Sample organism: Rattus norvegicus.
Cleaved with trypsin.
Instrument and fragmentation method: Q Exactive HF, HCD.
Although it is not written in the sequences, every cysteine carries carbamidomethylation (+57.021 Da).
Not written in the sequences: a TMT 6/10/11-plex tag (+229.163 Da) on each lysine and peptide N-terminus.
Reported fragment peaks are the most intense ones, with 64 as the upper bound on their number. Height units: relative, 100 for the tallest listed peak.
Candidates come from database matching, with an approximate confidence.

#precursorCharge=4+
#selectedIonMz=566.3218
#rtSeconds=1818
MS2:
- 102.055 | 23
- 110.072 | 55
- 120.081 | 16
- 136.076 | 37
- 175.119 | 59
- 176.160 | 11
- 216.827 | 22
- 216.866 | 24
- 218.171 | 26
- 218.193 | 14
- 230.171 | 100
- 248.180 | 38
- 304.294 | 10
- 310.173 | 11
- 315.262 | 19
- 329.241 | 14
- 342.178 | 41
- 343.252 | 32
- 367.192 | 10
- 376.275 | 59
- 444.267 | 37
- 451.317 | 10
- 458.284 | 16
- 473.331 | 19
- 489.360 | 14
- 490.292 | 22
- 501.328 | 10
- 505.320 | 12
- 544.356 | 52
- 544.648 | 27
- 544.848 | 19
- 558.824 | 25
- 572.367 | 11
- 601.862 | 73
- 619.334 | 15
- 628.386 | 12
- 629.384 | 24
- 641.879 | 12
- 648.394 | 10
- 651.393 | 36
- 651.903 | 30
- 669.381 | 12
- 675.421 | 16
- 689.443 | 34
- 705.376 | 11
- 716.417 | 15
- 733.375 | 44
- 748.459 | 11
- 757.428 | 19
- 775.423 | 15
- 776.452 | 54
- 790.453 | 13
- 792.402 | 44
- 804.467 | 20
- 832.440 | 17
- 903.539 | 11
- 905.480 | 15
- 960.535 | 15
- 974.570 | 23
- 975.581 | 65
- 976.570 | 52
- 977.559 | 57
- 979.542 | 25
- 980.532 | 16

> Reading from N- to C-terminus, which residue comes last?
Lysine, written K.

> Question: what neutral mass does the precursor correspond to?
2261.258 Da, where the mass equals 4 times (m/z − 1.00728).

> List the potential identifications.
1) M(+15.99)LENVEVN(+0.98)GEKPAK (prob. 0.85)
2) anything else (prob. 0.15)

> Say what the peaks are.
230.17  cleaved tag
601.86  y7++
376.28  y1
544.36  y3
733.38  b4
651.39  y8++
102.06  immonium E
490.29  b2
832.44  b5
619.33  b3
669.38  b4-CH4SO
705.38  a4
451.32  y4++

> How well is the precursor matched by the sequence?
The m/z calculates to 566.3209, so the error is +1.6 ppm.

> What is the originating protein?
Peptidyl-prolyl cis-trans isomerase D (Ppid, Q6DGG0), residues 161 to 174; it is shared, with other genes numbering 1.

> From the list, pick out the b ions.
b2, b3, b4 and b5.